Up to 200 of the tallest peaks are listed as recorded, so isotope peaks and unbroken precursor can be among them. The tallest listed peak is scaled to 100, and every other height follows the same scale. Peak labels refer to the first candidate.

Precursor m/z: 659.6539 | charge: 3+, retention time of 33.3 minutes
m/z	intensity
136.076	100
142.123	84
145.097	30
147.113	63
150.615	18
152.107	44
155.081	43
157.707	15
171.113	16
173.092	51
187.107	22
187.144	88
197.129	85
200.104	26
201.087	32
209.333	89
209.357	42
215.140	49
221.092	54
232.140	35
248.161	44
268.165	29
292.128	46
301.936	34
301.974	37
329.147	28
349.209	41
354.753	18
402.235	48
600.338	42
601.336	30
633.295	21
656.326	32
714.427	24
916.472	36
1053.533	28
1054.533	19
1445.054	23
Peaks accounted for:
y_1+ 147.11
y_2+ 248.16
y_3+ 349.21
y_6+ 656.33
y_8+ 916.47
y_9+ 1053.53
b_2+ 215.14
b_2-H2O+ 197.13
b_3-H2O+ 268.17
a_2+ 187.14
internal AEQ 329.15
Y immonium 136.08
y_9+ isotope 1054.53
Top candidate: LTAEQAM(+15.99)YHFISGYTTK - strong, 90%
Modified residues: oxidation on M7; Elemental formula: C89H133N21O28S; Monoisotopic mass: 1975.9350 Da; Share of listed intensity explained: 41%; Cleavages seen: 7 of 16; Stretches of unproven order: L1-T2, A3-Y8, F10-I11, S12-Y14

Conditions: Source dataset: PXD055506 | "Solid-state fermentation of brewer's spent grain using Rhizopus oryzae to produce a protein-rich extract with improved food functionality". The study covers Hordeum vulgare and Rhizopus arrhizus. Brewer's spent grain, a brewing side stream, was fermented in solid state with the edible fungus Rhizopus oryzae to make a protein-rich extract for food use. Proteomics characterised the protein composition of raw and fermented spent grain and of protein extracts made from fermented and non-fermented grain, including different fermentation times. Experimental condition: treatment: solid-state fermentation with Rhizopus oryzae. Digestion protease: trypsin. Setup: Q Exactive HF, HCD.